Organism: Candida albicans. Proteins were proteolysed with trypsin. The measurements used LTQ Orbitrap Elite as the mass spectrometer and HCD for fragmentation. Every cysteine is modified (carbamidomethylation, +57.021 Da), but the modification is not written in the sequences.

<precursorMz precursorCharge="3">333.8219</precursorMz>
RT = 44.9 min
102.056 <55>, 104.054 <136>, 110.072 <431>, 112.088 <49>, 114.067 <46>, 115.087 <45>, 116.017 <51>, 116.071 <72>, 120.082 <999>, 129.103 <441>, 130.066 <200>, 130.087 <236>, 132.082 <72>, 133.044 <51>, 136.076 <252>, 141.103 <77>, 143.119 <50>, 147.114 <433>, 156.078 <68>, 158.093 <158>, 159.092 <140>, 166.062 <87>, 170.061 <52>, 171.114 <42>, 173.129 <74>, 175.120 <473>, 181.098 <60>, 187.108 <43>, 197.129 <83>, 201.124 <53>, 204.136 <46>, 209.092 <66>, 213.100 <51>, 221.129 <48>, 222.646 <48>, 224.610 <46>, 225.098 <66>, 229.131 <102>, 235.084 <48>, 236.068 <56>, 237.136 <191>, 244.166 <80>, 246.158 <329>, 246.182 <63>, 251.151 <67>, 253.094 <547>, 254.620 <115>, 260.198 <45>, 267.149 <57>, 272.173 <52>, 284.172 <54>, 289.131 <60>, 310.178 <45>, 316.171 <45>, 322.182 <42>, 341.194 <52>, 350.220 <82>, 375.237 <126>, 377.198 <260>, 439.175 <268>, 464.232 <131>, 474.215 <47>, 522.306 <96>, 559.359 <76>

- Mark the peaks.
    104.05 M immonium
  110.07 H immonium
  112.09 R-NH3 immonium
  158.09 y1-NH3
  159.09 W immonium
  175.12 y1
  225.10 a2
  229.13 y2-NH3
  235.08 b2-H2O
  246.16 y2
  253.09 b2
  377.20 y3
  439.18 b3
  464.23 y4

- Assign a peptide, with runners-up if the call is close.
  DHWPSMAR [0.99]

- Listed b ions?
  b2 and b3.

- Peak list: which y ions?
  y1, y2, y3 and y4.

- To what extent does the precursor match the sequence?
  The mass error is +4.6 ppm, as the calculated m/z is 333.8204.